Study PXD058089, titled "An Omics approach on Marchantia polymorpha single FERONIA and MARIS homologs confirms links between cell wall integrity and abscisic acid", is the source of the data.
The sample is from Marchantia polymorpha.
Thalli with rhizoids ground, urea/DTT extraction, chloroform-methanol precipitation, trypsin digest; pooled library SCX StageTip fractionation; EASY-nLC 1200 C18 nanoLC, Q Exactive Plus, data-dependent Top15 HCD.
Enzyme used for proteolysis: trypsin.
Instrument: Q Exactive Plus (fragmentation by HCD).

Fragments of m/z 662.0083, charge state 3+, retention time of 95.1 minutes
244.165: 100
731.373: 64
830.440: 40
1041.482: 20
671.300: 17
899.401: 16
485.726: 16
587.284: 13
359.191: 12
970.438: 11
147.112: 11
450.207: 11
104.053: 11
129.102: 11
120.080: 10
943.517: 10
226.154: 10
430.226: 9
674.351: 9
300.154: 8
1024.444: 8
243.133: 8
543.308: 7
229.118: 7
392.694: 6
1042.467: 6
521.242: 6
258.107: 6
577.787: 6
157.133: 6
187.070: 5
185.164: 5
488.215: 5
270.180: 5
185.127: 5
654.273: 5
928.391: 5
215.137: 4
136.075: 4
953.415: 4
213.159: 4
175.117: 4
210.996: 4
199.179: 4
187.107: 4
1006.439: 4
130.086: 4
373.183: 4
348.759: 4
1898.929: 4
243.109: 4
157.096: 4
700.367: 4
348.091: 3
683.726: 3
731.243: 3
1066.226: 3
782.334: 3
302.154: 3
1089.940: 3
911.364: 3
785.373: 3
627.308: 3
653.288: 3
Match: IENQDAIDAAIVGMLADPK, probability 0.99
Molecular formula: C85H142N22O30S; Precursor mass error: +2.4 ppm; Bonds covered: 13 of 18; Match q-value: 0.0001; Neutral mass: 1983.003 Da; Residues the ladder does not order: I1-E2, N3-A6, I7-D8
Ion assignments:
m/z 104.053: M immonium
m/z 129.102: y1-H2O
m/z 130.086: y1-NH3
m/z 147.112: y1
m/z 157.096: internal VG
m/z 157.133: internal AI-CO
m/z 185.127: internal AI
m/z 185.164: internal IV-CO
m/z 187.070: internal DA
m/z 213.159: internal IV
m/z 215.137: a2
m/z 226.154: y2-H2O
m/z 229.118: internal ID
m/z 243.109: internal NQ
m/z 243.133: b2
m/z 244.165: y2
m/z 258.107: internal DAA
m/z 270.180: internal IVG
m/z 300.154: internal DAI
m/z 302.154: internal GML
m/z 359.191: y3
m/z 430.226: y4
m/z 543.308: y5
m/z 653.288: b6-H2O
m/z 654.273: b6-NH3
m/z 671.300: b6
m/z 674.351: y6
m/z 731.373: y7
m/z 830.440: y8
m/z 899.401: b8
m/z 943.517: y9
m/z 953.415: b9-NH3
m/z 970.438: b9
m/z 1024.444: b10-NH3
m/z 1041.482: b10